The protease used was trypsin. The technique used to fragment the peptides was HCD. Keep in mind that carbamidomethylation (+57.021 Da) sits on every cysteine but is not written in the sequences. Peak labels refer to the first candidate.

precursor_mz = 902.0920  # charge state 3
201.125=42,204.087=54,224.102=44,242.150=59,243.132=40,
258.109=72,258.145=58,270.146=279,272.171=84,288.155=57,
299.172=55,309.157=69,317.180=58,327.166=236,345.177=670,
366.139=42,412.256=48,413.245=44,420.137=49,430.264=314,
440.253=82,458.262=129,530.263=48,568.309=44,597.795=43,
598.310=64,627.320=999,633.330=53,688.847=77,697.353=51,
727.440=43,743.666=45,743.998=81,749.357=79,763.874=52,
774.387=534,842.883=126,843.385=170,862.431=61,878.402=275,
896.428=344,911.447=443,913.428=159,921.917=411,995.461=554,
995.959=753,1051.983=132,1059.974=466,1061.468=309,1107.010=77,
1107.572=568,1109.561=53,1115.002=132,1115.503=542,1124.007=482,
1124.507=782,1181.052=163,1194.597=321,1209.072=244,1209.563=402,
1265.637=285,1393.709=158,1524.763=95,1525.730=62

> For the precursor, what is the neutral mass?
M = (m/z − 1.00728) × 3 = 2703.254 Da.

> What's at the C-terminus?
Arginine, R.

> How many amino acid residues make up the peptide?
A total of 25 residues.

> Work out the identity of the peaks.
272.171 y2 | 530.263 y5 | 627.320 y6 | 774.387 y7 | 911.447 y8 | 1107.572 y10 | 1194.597 y11 | 597.795 y11²⁺ | 1265.637 y12 | 633.330 y12²⁺ | 1393.709 y13 | 697.353 y13²⁺ | 1524.763 y14 | 842.883 y15²⁺ | 878.402 y16²⁺ | 921.917 y17²⁺ | 995.461 y18²⁺ | 1059.974 y19²⁺ | 1124.007 y20²⁺ | 1209.072 y22²⁺ | 288.155 b3 | 345.177 b4 | 458.262 b5 | 862.431 b8 | 688.847 y13-NH3²⁺ | 1115.002 y20-H2O²⁺ | 1115.503 y20-NH3²⁺ | 270.146 b3-H2O | 327.166 b4-H2O | 440.253 b5-H2O | 568.309 b6-H2O | 317.180 a4 | 430.264 a5 | 896.428 precursor-NH3³⁺ | 201.125 internal-SL | 242.150 internal-IQ | 258.109 internal-QE | 258.145 internal-SLG | 299.172 internal-GIQ | 412.256 internal-LGIQ | 420.137 internal-CMQ | 843.385 y15²⁺+i | 995.959 y18²⁺+i | 1124.507 y20²⁺+i

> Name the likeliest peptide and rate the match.
SSLGIQEFSACMQASPVHFPNGSPR
Posterior probability: 0.99

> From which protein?
Dedicator of cytokinesis protein 4 (DOCK4, Q8N1I0), residues 1585 to 1609.

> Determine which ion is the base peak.
It is y6 at m/z 627.320: the last 6 residues (PNGSPR), charge 1+.